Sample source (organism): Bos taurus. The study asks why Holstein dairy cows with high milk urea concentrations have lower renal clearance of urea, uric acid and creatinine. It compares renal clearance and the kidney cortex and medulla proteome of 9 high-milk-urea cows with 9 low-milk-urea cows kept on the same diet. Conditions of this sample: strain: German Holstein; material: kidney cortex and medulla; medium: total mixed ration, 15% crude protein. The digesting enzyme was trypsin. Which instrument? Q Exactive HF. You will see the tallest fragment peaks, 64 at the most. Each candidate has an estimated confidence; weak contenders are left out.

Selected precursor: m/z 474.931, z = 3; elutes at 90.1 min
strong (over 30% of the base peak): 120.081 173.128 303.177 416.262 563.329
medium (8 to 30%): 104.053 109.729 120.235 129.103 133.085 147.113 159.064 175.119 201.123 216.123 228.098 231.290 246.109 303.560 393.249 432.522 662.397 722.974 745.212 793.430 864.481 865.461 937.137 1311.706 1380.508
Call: SISSALAMVFLGAR (0.99)
Mods: none | Molecular formula: C63H107N17O18S | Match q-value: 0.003 | Species: Bos taurus
Peak labels: 104.053 is M immonium | 120.081 is F immonium | 173.128 is a2 | 175.119 is y1 | 201.123 is b2 | 228.098 is int(SSA-18) | 246.109 is int(SSA) | 303.177 is y3 | 416.262 is y4 | 563.329 is y5 | 662.397 is y6 | 793.430 is y7 | 864.481 is y8